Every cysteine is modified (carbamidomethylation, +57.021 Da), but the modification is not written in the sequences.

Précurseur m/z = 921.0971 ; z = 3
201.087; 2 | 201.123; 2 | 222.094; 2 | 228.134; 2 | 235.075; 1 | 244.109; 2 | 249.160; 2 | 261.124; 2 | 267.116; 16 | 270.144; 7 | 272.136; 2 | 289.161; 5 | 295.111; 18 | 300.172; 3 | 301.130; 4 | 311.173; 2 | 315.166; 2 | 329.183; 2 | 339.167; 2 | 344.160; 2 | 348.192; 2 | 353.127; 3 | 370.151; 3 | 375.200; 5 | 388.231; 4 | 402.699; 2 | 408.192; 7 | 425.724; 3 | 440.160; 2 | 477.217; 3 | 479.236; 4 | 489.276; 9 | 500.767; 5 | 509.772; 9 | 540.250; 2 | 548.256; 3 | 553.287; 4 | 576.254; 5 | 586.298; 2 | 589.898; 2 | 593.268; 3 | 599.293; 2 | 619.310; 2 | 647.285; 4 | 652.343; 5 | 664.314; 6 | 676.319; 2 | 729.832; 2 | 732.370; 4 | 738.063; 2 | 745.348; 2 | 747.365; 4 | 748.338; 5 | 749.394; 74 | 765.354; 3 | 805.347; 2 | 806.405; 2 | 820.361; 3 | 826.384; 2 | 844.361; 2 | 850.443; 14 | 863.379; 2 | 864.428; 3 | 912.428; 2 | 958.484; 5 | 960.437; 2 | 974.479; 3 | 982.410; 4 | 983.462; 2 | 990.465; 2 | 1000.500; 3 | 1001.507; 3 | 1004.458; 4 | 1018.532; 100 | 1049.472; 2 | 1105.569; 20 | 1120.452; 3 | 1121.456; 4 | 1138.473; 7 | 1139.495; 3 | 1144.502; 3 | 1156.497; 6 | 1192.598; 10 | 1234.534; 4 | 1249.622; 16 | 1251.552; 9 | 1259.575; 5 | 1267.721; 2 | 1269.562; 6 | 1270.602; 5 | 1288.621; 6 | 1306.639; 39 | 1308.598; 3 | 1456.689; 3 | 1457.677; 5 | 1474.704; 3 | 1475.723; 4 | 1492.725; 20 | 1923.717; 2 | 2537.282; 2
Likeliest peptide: MYIANATGCSSIWGGSSPATPYTVNR - confident
Molecular formula: C119H181N33O39S2; Theoretical neutral mass: 2760.2636 Da; Precursor error: +2.1 ppm; Matched intensity: 78%; Source protein: Pyruvate:ferredoxin oxidoreductase (nifJ, B0MBA7); Taxon: Anaerostipes caccae; Neutral mass: 2760.269 Da; Order taken from the database: M1-Y2, G8-C9, P18-A19, N25-R26
Interpreted peaks: {"int(SI)": 201.12, "int(WG)": 244.11, "int(PY)": 261.12, "a_2": 267.12, "int(PAT)": 270.14, "y_2-NH3": 272.14, "y_2": 289.16, "b_2": 295.11, "int(IW)": 300.17, "int(WGG)": 301.13, "int(TVN)": 315.17, "int(NATG)": 344.16, "int(YIA)": 348.19, "y_6²⁺": 375.20, "y_3": 388.23, "b_3": 408.19, "y_7²⁺": 425.72, "b_4": 479.24, "y_4": 489.28, "y_9-H2O²⁺": 500.77, "y_9²⁺": 509.77, "y_10²⁺": 553.29, "b_5-NH3": 576.25, "b_5": 593.27, "b_6-NH3": 647.29, "y_5": 652.34, "b_6": 664.31, "y_6-NH3": 732.37, "b_7-NH3": 748.34, "y_6": 749.39, "b_7": 765.35, "b_8-NH3": 805.35, "y_7": 850.44, "b_9": 982.41, "y_19-NH3²⁺": 990.47, "y_9-NH3": 1001.51, "y_9": 1018.53, "y_20²⁺": 1049.47, "y_10": 1105.57, "b_11-H2O": 1138.47, "b_11": 1156.50, "y_11": 1192.60, "y_12": 1249.62, "b_12-H2O": 1251.55, "b_12": 1269.56, "y_13-H2O": 1288.62, "y_13": 1306.64, "y_14-H2O": 1474.70, "y_14": 1492.73}

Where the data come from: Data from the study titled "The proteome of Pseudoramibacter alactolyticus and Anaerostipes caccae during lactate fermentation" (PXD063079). The study's record names Anaerostipes caccae and Pseudoramibacter alactolyticus. Conditions of this sample: material: cells; time: mid-exponential phase. The digesting enzyme was trypsin. MS2 spectra: HCD, acquired on Q Exactive.